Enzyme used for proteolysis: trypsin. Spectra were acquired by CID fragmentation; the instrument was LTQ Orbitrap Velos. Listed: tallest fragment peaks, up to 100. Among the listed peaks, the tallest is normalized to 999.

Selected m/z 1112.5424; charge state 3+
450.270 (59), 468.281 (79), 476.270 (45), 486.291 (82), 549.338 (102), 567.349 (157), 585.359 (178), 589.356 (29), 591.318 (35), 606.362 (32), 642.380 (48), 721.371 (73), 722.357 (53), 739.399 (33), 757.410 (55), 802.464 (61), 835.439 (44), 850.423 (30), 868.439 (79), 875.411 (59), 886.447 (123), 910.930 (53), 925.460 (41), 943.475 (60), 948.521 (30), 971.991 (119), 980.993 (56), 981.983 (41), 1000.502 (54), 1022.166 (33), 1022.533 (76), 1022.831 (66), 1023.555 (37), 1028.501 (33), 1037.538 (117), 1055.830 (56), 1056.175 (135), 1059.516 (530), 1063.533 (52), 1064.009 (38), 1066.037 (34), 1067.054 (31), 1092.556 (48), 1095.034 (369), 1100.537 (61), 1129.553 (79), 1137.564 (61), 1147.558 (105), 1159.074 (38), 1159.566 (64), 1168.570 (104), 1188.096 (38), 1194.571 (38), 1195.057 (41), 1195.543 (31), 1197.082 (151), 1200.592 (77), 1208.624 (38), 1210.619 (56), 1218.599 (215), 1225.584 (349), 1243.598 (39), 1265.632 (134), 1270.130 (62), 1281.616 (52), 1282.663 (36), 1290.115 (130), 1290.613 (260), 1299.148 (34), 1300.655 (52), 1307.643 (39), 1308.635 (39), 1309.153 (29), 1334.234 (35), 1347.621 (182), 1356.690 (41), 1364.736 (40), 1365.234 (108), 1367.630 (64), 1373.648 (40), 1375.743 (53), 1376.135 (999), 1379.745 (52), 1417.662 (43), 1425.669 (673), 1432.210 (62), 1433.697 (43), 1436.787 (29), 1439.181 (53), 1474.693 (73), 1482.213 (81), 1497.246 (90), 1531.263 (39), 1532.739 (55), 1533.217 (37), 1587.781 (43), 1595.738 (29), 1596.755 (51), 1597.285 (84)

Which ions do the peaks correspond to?
591.318 = y5; 722.357 = y6 +M; 835.439 = y7 +L; 948.521 = y8 +L; 1210.619 = y10 +FD; 875.411 = y15^2; 910.930 = y16^2 +A; 1059.516 = y19^2 +PSL; 1095.034 = y20^2 +A; 1168.570 = y21^2 +F; 1197.082 = y22^2 +G; 1225.584 = y23^2 +G; 1290.115 = y24^2 +E; 1347.621 = y25^2 +D; 1376.135 = y26^2 +G; 1425.669 = y27^2 +V; 1482.213 = y28^2 +L; 1532.739 = y29^2 +T; 1022.166 = y29^3; 486.291 = b5; 585.359 = b6 +V; 642.380 = b7 +G; 757.410 = b8 +D; 886.447 = b9 +E; 943.475 = b10 +G; 1000.502 = b11 +G; 1147.558 = b12 +F; 1218.599 = b13 +A; 1307.643 = b26^2; 1159.566 = y21-H2O^2; 1367.630 = y26-NH3^2; 468.281 = b5-H2O; 567.349 = b6-H2O; 739.399 = b8-H2O; 868.439 = b9-H2O; 925.460 = b10-H2O; 1129.553 = b12-H2O; 1200.592 = b13-H2O; 1290.613 = y24^2 M+1

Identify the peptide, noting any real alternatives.
GLTTLVGDEGGFAPSLASHDEAFDLLMMAIEK
Estimated probability: 99%
Alternatives: none